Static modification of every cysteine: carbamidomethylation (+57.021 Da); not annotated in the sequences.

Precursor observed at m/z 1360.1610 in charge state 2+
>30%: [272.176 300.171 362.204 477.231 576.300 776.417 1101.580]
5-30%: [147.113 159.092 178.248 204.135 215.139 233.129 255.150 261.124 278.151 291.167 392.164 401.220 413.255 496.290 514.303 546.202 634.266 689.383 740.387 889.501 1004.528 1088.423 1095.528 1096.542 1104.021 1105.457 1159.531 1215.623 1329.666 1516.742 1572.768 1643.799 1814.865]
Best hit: WLLTPYMGNAGWNNPDISLVDASGK
ID confidence: 99%
Monoisotopic mass: 2718.3112 Da; Precursor mass error: -1.4 ppm; Precursor neutral mass: 2718.307 Da; Order taken from the database: W1-L2, P5-M7, G8-N9, G11-W12
Interpreted peaks:
- y1, 147.113
- imm W, 159.092
- y2, 204.135
- internal LT, 215.139
- internal PY-CO, 233.129
- internal PY, 261.124
- a2, 272.176
- y3, 291.167
- b2, 300.171
- y4, 362.204
- internal PYM, 392.164
- b3, 413.255
- y5, 477.231
- b4-H2O, 496.290
- b4, 514.303
- y6, 576.300
- internal PYMGNA, 634.266
- y7, 689.383
- y8, 776.417
- y9, 889.501
- y10, 1004.528
- y11, 1101.580
- y12, 1215.623
- y13, 1329.666
- y15, 1572.768
- y16, 1643.799
- y18, 1814.865

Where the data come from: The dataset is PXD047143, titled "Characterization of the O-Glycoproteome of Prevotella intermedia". The specimen is from Prevotella intermedia ATCC 25611 = DSM 20706. The sample: strain: ATCC 25611. For digestion, trypsin was used. Analysis was carried out on Orbitrap Fusion Lumos.